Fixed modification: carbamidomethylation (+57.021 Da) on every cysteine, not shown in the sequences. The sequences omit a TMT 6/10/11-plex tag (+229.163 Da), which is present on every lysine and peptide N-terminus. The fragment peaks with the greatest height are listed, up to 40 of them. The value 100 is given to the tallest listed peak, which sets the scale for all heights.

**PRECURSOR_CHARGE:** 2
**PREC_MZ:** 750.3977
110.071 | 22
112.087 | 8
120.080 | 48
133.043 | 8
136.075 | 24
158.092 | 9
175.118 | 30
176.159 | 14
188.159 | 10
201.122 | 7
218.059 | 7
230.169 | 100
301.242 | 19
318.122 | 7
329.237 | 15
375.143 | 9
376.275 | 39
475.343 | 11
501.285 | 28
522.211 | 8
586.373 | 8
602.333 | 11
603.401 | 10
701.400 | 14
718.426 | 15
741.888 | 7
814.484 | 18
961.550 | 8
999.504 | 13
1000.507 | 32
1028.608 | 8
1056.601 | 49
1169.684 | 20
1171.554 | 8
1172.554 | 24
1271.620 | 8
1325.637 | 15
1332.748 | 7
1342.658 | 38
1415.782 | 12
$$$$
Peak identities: 175.12 [y1 +R], 999.50 [y8], 1171.55 [y10 +GD], 329.24 [b1 +V], 501.29 [b3 +GD], 602.33 [b4 +T], 701.40 [b5 +V], 814.48 [b6 +L], 961.55 [b7 +F], 158.09 [y1-NH3], 318.12 [y2-NH3], 375.14 [y3-NH3], 522.21 [y4-NH3], 301.24 [a1], 741.89 [p-NH3++], 112.09 [R-NH3 immonium], 120.08 [F immonium], 133.04 [C(cam) immonium], 230.17 [intact tag]
Proposed peptide: VGDTVLFFGCR
Probability: 99%
Modifications: only the fixed ones | Chemical formula: C65[13C]4H107N16[15N]O18S | Calculated monoisotopic mass: 1498.7805 Da | Share of listed intensity explained: 49% | Cleavages seen: 7 of 10 | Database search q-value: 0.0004 | Species: Nematostella vectensis | Observed mass: 1498.781 Da | Order not fixed by the main ion series: G2-D3, F8-C10

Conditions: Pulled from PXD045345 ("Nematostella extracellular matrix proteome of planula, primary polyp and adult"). Biological source: Nematostella vectensis. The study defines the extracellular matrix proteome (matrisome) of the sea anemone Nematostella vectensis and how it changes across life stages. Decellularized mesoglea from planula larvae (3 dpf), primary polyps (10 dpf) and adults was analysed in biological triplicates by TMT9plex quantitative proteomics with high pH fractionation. Recorded for this sample: material: decellularized mesoglea (extracellular matrix). enzyme=trypsin. Source instrument: Q Exactive.